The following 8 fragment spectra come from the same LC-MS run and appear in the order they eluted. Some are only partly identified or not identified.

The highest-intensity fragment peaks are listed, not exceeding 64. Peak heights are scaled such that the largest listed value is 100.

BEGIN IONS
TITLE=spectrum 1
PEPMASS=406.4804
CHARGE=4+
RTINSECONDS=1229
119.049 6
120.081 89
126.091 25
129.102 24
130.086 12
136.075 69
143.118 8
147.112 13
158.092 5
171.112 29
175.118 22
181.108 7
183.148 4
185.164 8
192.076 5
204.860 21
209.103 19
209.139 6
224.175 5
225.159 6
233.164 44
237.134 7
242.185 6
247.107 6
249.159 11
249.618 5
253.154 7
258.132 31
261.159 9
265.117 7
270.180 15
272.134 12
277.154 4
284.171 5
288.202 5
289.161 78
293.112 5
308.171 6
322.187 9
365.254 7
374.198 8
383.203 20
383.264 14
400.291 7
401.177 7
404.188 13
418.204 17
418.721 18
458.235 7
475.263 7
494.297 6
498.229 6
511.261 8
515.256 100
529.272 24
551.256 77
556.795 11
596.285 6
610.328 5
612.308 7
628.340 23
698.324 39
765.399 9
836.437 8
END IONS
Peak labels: [(147.112, "y1+ +K"), (284.171, "y2+ +H"), (458.235, "y4+ +SS"), (529.272, "y5+ +A"), (628.340, "y6+ +V"), (765.399, "y7+ +H"), (383.203, "y7++"), (836.437, "y8+ +A"), (418.721, "y8++"), (475.263, "y9++ +L"), (556.795, "y10++ +Y"), (171.112, "b1+ +(ac)-K"), (270.180, "b2+ +V"), (383.264, "b3+ +I"), (129.102, "y1-H2O+"), (130.086, "y1-NH3+"), (511.261, "y5-H2O+"), (610.328, "y6-H2O+"), (374.198, "y7-H2O++"), (612.308, "y11-NH3++"), (253.154, "b2-NH3+"), (365.254, "b3-H2O+"), (494.297, "b4-NH3+"), (143.118, "a1+"), (242.185, "a2+"), (308.171, "internal-AHV"), (322.187, "internal-LAH"), (136.075, "imm(Y)")]
Best candidate: (ac)-KVIQYLAHVASSHK
Match confidence: high, 85%
Alternative assignments: another sequence or form, very low, 15%
Theoretical neutral mass: 1621.8940 Da
Error: -0.9 ppm
Backbone bonds with an ion: 12 of 13
Order taken from the database: none

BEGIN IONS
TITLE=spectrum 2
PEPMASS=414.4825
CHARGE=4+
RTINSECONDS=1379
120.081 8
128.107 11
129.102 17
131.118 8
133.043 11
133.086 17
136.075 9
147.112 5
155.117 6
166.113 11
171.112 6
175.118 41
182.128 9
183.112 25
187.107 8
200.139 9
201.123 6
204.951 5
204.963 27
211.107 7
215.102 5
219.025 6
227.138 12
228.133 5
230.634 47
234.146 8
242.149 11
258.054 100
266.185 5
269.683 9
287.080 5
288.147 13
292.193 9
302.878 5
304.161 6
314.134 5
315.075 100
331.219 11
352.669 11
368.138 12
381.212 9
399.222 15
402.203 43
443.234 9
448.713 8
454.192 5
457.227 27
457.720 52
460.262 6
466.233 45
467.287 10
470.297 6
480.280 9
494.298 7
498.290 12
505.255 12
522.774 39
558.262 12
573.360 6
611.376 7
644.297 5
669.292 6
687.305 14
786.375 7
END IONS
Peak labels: [(175.118, "y1+ +R"), (331.219, "y2+ +R"), (166.113, "y2++"), (460.262, "y3+ +E"), (230.634, "y3++"), (288.147, "y4++ +D"), (352.669, "y5++ +E"), (402.203, "y6++ +V"), (466.233, "y7++ +Q"), (522.774, "y8++ +L"), (399.222, "b3+ +(ac)-LKD"), (498.290, "b4+ +V"), (611.376, "b5+ +L"), (443.234, "y3-NH3+"), (558.262, "y4-NH3+"), (687.305, "y5-NH3+"), (786.375, "y6-NH3+"), (457.227, "y7-H2O++"), (457.720, "y7-NH3++"), (266.185, "b2-H2O+"), (381.212, "b3-H2O+"), (480.280, "b4-H2O+"), (467.287, "b8-H2O++"), (128.107, "a1+"), (470.297, "a4+"), (187.107, "internal-DV-CO"), (200.139, "internal-QV-CO"), (215.102, "internal-DV"), (228.133, "internal-QV"), (242.149, "internal-LQ")]
Best candidate: (ac)-LKDVLLQVEDERR
Match confidence: high, 85%
Alternative assignments: another sequence or form, very low, 15%
Theoretical neutral mass: 1653.9050 Da
Error: -2.5 ppm
Backbone bonds with an ion: 10 of 12
Order taken from the database: L1-D3

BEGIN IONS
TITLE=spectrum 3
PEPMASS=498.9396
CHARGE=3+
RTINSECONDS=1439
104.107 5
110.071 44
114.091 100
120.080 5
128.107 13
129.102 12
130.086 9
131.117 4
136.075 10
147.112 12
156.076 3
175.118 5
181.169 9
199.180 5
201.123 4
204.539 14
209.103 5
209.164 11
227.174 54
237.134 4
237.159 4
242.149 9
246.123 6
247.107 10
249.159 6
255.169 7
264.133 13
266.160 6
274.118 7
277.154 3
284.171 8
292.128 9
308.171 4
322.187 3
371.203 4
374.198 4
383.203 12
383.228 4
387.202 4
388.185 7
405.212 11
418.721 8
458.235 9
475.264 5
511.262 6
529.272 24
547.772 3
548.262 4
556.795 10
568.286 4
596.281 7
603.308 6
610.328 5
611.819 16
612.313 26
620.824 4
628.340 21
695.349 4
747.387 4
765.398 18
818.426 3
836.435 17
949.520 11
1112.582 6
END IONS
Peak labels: [(147.112, "y1+ +K"), (284.171, "y2+ +H"), (371.203, "y3+ +S"), (458.235, "y4+ +S"), (529.272, "y5+ +A"), (628.340, "y6+ +V"), (765.398, "y7+ +H"), (383.203, "y7++"), (836.435, "y8+ +A"), (418.721, "y8++"), (949.520, "y9+ +L"), (475.264, "y9++"), (1112.582, "y10+ +Y"), (556.795, "y10++"), (620.824, "y11++ +Q"), (255.169, "b2+ +(ac)-VI"), (383.228, "b3+ +Q"), (129.102, "y1-H2O+"), (130.086, "y1-NH3+"), (266.160, "y2-H2O+"), (511.262, "y5-H2O+"), (610.328, "y6-H2O+"), (747.387, "y7-H2O+"), (374.198, "y7-H2O++"), (818.426, "y8-H2O+"), (611.819, "y11-H2O++"), (612.313, "y11-NH3++"), (237.159, "b2-H2O+"), (114.091, "a1+"), (227.174, "a2+"), (209.103, "internal-AH"), (237.134, "internal-HV"), (242.149, "internal-IQ"), (249.159, "internal-YL-CO"), (264.133, "internal-QY-CO"), (277.154, "internal-YL"), (292.128, "internal-QY"), (308.171, "internal-AHV"), (322.187, "internal-LAH"), (405.212, "internal-IQY"), (110.071, "imm(H)"), (136.075, "imm(Y)")]
Best candidate: (ac)-VIQYLAHVASSHK
Match confidence: high, 85%
Alternative assignments: another sequence or form, very low, 15%
Theoretical neutral mass: 1493.7991 Da
Error: -1.4 ppm
Backbone bonds with an ion: 11 of 12
Order taken from the database: V1-I2

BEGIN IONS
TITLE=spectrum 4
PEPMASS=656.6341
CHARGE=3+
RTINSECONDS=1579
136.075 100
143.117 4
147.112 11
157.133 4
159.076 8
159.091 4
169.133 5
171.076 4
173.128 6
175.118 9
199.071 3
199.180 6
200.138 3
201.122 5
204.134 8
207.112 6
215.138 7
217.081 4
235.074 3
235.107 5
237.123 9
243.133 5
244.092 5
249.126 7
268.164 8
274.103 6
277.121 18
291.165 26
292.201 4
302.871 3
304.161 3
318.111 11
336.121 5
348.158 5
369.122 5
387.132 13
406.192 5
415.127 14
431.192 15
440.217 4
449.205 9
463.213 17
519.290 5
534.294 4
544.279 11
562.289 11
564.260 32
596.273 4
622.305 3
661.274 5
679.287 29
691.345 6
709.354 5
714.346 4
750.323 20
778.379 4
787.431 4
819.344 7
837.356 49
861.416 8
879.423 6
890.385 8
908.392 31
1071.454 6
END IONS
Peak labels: [(147.112, "y1+ +K"), (204.134, "y2+ +G"), (291.165, "y3+ +S"), (406.192, "y4+ +D"), (463.213, "y5+ +G"), (564.260, "y6+ +T"), (679.287, "y7+ +D"), (750.323, "y8+ +A"), (837.356, "y9+ +S"), (908.392, "y10+ +A"), (1071.454, "y11+ +Y"), (277.121, "b2+ +LM(diox)"), (348.158, "b3+ +A"), (449.205, "b4+ +T"), (562.289, "b5+ +L"), (709.354, "b6+ +F"), (661.274, "y7-H2O+"), (819.344, "y9-H2O+"), (890.385, "y10-H2O+"), (431.192, "b4-H2O+"), (544.279, "b5-H2O+"), (691.345, "b6-H2O+"), (778.379, "b7-H2O+"), (879.423, "b8-H2O+"), (249.126, "a2+"), (534.294, "a5+"), (159.076, "internal-AS"), (199.071, "internal-DT-H2O"), (207.112, "internal-FS-CO"), (215.138, "internal-TL"), (217.081, "internal-DT"), (235.074, "internal-M(diox)A"), (235.107, "internal-FS"), (274.103, "internal-SAD"), (318.111, "internal-M(diox)AT-H2O"), (336.121, "internal-M(diox)AT"), (136.075, "imm(Y)")]
Best candidate: LM(diox)ATLFSTYASADTGDSGK
Match confidence: high, 85%
Alternative assignments: another sequence or form, very low, 15%
Theoretical neutral mass: 1966.8830 Da
Error: -1.3 ppm
Backbone bonds with an ion: 16 of 18
Order taken from the database: L1-M2, S7-T8

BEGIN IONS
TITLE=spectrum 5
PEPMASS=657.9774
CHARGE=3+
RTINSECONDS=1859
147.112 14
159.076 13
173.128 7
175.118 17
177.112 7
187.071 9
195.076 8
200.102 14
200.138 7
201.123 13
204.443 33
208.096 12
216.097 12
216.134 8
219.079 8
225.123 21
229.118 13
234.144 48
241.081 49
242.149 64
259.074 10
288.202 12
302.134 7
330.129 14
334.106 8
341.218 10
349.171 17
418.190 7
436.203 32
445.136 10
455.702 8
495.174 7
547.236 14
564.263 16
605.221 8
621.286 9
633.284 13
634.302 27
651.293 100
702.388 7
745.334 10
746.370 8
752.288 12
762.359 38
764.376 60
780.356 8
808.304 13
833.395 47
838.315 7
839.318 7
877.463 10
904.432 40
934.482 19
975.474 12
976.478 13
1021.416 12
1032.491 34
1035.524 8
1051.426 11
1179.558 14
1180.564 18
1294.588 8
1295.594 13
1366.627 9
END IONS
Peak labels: [(147.112, "y1+ +K"), (234.144, "y2+ +S"), (349.171, "y3+ +D"), (436.203, "y4+ +S"), (564.263, "y5+ +Q"), (651.293, "y6+ +S"), (764.376, "y7+ +L"), (877.463, "y8+ +L"), (934.482, "y9+ +G"), (1035.524, "y10+ +T"), (242.149, "b2+ +LQ"), (341.218, "b3+ +V"), (838.315, "b7+"), (216.134, "y2-H2O+"), (418.190, "y4-H2O+"), (547.236, "y5-NH3+"), (633.284, "y6-H2O+"), (746.370, "y7-H2O+"), (225.123, "b2-NH3+"), (159.076, "internal-TG"), (173.128, "internal-VT-CO"), (201.123, "internal-VT"), (216.097, "internal-SQ"), (229.118, "internal-LD"), (302.134, "internal-DSV")]
Best candidate: LQVELDSVTGLLSQSDSK with an iron(III) ion in place of three protons (+52.911 Da); the site is not settled
Match confidence: high, 90%

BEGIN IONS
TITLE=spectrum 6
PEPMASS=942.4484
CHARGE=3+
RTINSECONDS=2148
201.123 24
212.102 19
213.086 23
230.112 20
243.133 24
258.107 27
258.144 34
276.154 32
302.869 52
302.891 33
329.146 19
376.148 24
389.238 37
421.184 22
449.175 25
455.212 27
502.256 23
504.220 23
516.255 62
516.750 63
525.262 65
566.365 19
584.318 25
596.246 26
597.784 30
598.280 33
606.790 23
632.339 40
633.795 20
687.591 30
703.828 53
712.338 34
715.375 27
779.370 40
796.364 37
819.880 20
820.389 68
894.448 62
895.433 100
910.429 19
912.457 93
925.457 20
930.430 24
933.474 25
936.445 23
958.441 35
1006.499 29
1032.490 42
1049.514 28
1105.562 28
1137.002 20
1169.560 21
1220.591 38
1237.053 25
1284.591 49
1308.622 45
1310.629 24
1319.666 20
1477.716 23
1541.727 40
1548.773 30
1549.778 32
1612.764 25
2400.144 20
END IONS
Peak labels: [(276.154, "y2+ +EK"), (389.238, "y3+ +L"), (632.339, "y5+ +GW"), (779.370, "y6+ +M(ox)"), (1006.499, "y8+ +NI"), (1169.560, "y9+ +Y"), (1284.591, "y10+ +D"), (1541.727, "y13+ +GTV"), (1612.764, "y14+ +A"), (258.107, "b2+ +QE"), (329.146, "b3+ +A"), (912.457, "b8+"), (1049.514, "b9+ +H"), (525.262, "b9++"), (606.790, "b10++ +Y"), (258.144, "y2-H2O+"), (715.375, "y6-CH4SO+"), (1105.562, "y9-CH4SO+"), (1220.591, "y10-CH4SO+"), (1319.666, "y11-CH4SO+"), (1548.773, "y14-CH4SO+"), (449.175, "b4-NH3+"), (596.246, "b5-NH3+"), (796.364, "b7-NH3+"), (894.448, "b8-H2O+"), (895.433, "b8-NH3+"), (1032.490, "b9-NH3+"), (516.255, "b9-H2O++"), (516.750, "b9-NH3++"), (597.784, "b10-H2O++"), (598.280, "b10-NH3++"), (633.795, "b11-NH3++"), (712.338, "b13-H2O++"), (819.880, "b15-NH3++"), (230.112, "a2+"), (936.445, "precursor-NH3+++"), (201.123, "internal-SL"), (243.133, "internal-LE"), (820.389, "b15-NH3++ iso1"), (1549.778, "y14-CH4SO+ iso1")]
Best candidate: QEAHFSLVHYAGTVDYNIM(ox)GWLEK via the M+1 peak
Match confidence: very high, 99%
Theoretical neutral mass: 2823.3327 Da
Backbone bonds with an ion: 13 of 23
Order taken from the database: Q1-E2, H4-V8, G12-V14, N17-I18, G20-W21, E23-K24

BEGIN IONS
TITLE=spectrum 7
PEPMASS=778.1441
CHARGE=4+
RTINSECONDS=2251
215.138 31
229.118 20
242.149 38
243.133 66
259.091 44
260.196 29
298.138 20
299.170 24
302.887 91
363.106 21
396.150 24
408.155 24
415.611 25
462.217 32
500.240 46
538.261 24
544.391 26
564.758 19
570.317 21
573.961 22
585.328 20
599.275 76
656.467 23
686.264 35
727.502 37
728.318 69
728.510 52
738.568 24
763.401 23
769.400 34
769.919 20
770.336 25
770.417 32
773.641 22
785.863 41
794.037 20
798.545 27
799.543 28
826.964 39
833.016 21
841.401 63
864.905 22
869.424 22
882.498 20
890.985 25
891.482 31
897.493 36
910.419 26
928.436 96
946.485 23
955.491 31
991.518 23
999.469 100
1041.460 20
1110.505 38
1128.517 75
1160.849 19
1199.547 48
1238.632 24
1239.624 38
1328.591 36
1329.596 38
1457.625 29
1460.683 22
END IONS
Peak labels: [(462.217, "y4+"), (599.275, "y5+ +H"), (728.318, "y6+ +E"), (841.401, "y7+ +L"), (928.436, "y8+ +S"), (999.469, "y9+ +A"), (500.240, "y9++"), (1128.517, "y10+ +E"), (564.758, "y10++"), (1199.547, "y11+ +A"), (1328.591, "y12+ +E"), (1457.625, "y13+ +E"), (785.863, "y14++ +L"), (864.905, "y16++ +SA"), (826.964, "b14++"), (891.482, "b15++ +E"), (991.518, "b17++ +EA"), (910.419, "y8-H2O+"), (1110.505, "y10-H2O+"), (773.641, "precursor-H2O++++"), (215.138, "internal-LE-CO"), (229.118, "internal-EV"), (242.149, "internal-QL"), (243.133, "internal-LE"), (259.091, "internal-EE"), (396.150, "internal-EHE"), (1329.596, "y12+ iso1")]
Best candidate: (carb)-KQLEVEKLELQSALEEAEASLEHEEGK
Match confidence: moderate, 70%
Alternative assignments: another sequence or form, very low, 30%

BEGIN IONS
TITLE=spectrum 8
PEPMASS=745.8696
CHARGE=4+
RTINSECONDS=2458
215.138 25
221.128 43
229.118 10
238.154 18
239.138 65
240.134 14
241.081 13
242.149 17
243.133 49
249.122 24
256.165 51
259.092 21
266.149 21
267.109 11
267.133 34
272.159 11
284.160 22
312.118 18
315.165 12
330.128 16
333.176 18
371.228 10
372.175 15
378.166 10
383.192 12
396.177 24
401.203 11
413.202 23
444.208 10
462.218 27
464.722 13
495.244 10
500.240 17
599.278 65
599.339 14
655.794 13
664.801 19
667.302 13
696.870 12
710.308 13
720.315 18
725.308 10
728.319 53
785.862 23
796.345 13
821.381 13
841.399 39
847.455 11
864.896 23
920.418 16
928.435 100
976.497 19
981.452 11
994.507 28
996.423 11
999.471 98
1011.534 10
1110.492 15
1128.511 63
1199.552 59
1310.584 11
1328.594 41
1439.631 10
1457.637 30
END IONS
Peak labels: [(333.176, "y3+ +EGK"), (462.218, "y4+ +E"), (599.278, "y5+ +H"), (728.319, "y6+ +E"), (841.399, "y7+ +L"), (928.435, "y8+ +S"), (464.722, "y8++"), (999.471, "y9+ +A"), (500.240, "y9++"), (1128.511, "y10+ +E"), (1199.552, "y11+ +A"), (1328.594, "y12+ +E"), (664.801, "y12++"), (1457.637, "y13+ +E"), (785.862, "y14++ +L"), (821.381, "y15++ +A"), (864.896, "y16++ +S"), (284.160, "b2+ +(ac)-QL"), (413.202, "b3+ +E"), (1011.534, "b8+"), (315.165, "y3-H2O+"), (444.208, "y4-H2O+"), (710.308, "y6-H2O+"), (981.452, "y9-H2O+"), (1310.584, "y12-H2O+"), (655.794, "y12-H2O++"), (1439.631, "y13-H2O+"), (720.315, "y13-H2O++"), (920.418, "y17-NH3++"), (266.149, "b2-H2O+"), (267.133, "b2-NH3+"), (396.177, "b3-NH3+"), (495.244, "b4-NH3+"), (994.507, "b8-NH3+"), (696.870, "b12-H2O++"), (256.165, "a2+"), (215.138, "internal-LE-CO"), (229.118, "internal-EV"), (241.081, "internal-EE-H2O"), (242.149, "internal-LQ"), (243.133, "internal-LE"), (259.092, "internal-EE"), (267.109, "internal-EH"), (272.159, "internal-SAL"), (312.118, "internal-EEA-H2O"), (330.128, "internal-EEA"), (371.228, "internal-EKL"), (372.175, "internal-LEE"), (401.203, "internal-SALE")]
Best candidate: (ac)-QLEVEKLELQSALEEAEASLEHEEGK
Match confidence: moderate, 65%
Alternative assignments: another sequence or form, very low, 35%

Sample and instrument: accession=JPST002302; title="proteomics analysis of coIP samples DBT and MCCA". Source organism: Mus musculus. Conditions of this sample: genotype: wild type; treatment: anti-MCCA antibody pull-down. The protein sample was treated with trypsin for digestion. The mass spectrometer used was Q Exactive, with HCD as the fragmentation method.